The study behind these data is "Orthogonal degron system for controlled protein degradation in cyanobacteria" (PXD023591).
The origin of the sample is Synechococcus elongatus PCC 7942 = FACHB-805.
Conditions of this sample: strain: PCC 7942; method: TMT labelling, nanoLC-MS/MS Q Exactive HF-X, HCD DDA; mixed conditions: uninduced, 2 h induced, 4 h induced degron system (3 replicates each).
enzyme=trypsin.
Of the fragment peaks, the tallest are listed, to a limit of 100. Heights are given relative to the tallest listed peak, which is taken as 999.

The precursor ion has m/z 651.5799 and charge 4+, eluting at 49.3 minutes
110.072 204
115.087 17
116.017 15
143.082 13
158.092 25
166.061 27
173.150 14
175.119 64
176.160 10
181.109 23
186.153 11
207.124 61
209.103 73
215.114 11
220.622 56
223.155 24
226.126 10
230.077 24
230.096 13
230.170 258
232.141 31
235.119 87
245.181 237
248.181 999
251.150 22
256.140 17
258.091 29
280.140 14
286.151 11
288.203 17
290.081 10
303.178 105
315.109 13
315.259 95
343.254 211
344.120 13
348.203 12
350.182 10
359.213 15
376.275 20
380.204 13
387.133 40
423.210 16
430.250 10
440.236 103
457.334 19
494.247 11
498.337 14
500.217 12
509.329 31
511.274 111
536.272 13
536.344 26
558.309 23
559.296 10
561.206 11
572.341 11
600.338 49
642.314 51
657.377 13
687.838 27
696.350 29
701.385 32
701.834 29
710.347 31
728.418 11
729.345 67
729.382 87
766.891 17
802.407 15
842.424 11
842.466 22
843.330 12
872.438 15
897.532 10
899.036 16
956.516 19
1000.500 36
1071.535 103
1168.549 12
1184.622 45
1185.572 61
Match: [+229.1629]-IPC[+57.0215]EINDNPHLAGTLSMAHAGR 99%
Calculated mass: 2602.2947 Da
Precursor mass error: -1.6 ppm
Share of listed intensity explained: 60%
Bonds covered: 18 of 21
Protein: Peptidyl-prolyl cis-trans isomerase (rot, P29820)
Position in protein: 69-90
Protein's organism: Synechococcus elongatus
Neutral mass: 2602.290 Da
Order not shown by the fragments: P2-C3, P9-H10, G13-T14
Assignments:
110.07 → imm. H
158.09 → y1-NH3
175.12 → y1
181.11 → internal AH-CO
207.12 → internal PH-CO
209.10 → internal AH
215.11 → y2-NH3
220.62 → y4++
223.16 → internal HL-CO
230.08 → internal ND
230.10 → internal PC[+57.0215]-CO
230.17 → tag ion
232.14 → y2
235.12 → internal PH
251.15 → internal HL
256.14 → y5++
258.09 → internal PC[+57.0215]
280.14 → internal AHA
286.15 → y3-NH3
290.08 → internal C[+57.0215]E
303.18 → y3
315.26 → a1
343.25 → b1
344.12 → internal NDN
348.20 → internal PHL
387.13 → internal PC[+57.0215]E
423.21 → y4-NH3
440.24 → y4
494.25 → y5-NH3
500.22 → internal PC[+57.0215]EI
511.27 → y5
536.27 → y11++
572.34 → a3
600.34 → b3
642.31 → y6
701.39 → a4
701.83 → b10-NH3++
710.35 → b10++
729.35 → y7
729.38 → b4
766.89 → b11++
802.41 → b12++
842.42 → y8
842.47 → b5
872.44 → b14-H2O++
956.52 → b6
1000.50 → y10
1071.54 → b7
1168.55 → b8-NH3
1184.62 → y12
1185.57 → b8